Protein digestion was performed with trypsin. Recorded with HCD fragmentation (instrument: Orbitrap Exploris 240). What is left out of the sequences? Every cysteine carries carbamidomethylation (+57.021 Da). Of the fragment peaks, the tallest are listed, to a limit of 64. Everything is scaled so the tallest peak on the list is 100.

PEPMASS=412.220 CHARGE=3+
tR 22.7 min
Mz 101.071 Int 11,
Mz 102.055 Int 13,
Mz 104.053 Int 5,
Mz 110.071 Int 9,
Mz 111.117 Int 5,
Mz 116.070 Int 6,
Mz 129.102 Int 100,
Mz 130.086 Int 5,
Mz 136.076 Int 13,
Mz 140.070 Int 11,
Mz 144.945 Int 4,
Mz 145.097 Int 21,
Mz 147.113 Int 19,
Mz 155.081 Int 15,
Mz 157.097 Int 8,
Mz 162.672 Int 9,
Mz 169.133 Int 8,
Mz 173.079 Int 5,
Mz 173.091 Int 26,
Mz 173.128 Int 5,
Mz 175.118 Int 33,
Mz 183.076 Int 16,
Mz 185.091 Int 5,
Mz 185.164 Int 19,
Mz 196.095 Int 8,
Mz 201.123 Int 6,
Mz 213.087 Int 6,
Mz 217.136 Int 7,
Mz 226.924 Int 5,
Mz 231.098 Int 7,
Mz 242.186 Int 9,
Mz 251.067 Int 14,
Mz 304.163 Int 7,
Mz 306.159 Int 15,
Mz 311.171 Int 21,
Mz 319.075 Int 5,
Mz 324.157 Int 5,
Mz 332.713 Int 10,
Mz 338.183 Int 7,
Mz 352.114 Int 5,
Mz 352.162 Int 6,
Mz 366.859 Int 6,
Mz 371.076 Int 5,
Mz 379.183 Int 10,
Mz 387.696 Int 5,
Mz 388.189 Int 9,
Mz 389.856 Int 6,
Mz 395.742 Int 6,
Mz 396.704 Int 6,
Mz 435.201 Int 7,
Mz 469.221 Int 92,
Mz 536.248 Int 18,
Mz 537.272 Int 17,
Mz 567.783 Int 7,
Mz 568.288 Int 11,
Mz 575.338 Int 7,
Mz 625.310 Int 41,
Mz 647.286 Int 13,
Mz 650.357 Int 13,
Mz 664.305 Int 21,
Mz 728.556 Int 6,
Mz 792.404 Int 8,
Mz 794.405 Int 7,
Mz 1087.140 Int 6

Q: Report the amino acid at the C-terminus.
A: R (arginine).

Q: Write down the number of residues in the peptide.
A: Peptide length = 10 residues.

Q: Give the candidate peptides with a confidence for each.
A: ETVIKQTMER
Conf.: 99%

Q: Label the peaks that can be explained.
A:
175.118,y1
664.305,y5
536.248,y4
647.286,y5-NH3
102.055,a1
101.071,imm Q
388.189,y6-NH3(2+)
792.404,y6
231.098,b2
304.163,y2
435.201,y3
396.704,y6(2+)
213.087,b2-H2O
104.053,imm M
387.696,y6-H2O(2+)

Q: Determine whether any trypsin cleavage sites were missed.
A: Number missed: 1, directly after K5.